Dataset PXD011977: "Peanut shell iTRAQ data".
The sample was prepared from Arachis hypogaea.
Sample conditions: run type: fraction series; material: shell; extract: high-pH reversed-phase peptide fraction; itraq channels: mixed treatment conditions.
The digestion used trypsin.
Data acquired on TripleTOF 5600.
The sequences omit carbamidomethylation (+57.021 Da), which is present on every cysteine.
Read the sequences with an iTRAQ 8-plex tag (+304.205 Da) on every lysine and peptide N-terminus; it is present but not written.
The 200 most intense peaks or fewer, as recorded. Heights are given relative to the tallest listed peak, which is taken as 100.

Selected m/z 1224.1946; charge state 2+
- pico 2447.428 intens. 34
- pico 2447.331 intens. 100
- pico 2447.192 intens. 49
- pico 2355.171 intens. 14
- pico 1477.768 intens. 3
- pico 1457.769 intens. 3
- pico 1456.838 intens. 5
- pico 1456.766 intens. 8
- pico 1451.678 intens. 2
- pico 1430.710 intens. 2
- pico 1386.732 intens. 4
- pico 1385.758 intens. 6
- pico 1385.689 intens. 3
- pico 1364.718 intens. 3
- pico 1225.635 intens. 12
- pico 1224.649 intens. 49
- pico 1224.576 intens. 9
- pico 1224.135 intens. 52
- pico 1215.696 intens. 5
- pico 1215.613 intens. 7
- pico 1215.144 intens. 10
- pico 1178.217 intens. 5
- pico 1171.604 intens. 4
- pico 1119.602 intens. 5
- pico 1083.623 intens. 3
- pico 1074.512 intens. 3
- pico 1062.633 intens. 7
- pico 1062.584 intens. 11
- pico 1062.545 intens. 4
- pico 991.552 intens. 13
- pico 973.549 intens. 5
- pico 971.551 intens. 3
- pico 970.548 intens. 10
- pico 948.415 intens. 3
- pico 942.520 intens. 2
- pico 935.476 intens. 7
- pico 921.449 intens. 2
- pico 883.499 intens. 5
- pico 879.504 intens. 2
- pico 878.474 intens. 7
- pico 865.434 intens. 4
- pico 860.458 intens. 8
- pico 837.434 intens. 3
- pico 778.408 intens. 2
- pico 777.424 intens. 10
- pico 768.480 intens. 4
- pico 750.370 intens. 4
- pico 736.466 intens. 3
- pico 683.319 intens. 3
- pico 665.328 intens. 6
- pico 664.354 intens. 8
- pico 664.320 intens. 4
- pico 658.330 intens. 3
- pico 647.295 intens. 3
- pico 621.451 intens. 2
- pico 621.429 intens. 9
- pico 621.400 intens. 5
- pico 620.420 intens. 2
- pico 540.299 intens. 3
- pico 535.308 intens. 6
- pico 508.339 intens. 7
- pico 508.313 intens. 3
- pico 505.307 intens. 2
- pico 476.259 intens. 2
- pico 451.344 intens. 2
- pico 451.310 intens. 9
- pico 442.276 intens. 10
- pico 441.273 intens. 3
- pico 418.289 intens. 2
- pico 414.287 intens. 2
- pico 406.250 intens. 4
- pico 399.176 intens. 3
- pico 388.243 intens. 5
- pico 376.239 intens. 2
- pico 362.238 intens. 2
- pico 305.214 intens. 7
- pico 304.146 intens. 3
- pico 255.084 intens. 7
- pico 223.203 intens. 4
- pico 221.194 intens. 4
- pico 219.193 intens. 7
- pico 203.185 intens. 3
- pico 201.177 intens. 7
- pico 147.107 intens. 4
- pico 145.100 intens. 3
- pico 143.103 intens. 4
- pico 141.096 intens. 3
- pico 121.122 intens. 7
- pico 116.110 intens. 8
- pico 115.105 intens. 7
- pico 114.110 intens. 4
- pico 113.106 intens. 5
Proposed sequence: TEEITLAGNMLSFDIGK, 99%
Mods: only the fixed ones
Formula: C94[13C]14H179N25[15N]2O34S
Precursor mass error: +20.7 ppm
Bond coverage: 12 of 16
Neutral mass: 2446.375 Da
Fragment assignments: reporter (113.106) | reporter (114.110) | reporter (115.105) | reporter (116.110) | reporter (121.122) | y1 (451.310) | y2 (508.339) | b2 (535.308) | y3 (621.429) | b3 (664.354) | b4 (777.424) | b5-H2O (860.458) | b5 (878.474) | y14-H2O²⁺ (883.499) | y6 (970.548) | y6 13C (971.551) | b6-H2O (973.549) | b6 (991.552) | b7 (1062.584) | y7 (1083.623) | b8 (1119.602) | precursor-H2O²⁺ (1215.144) | b10 (1364.718) | y10 (1385.758) | y11 (1456.766) | y11 13C (1457.769) | b11 (1477.768) | precursor (2447.331)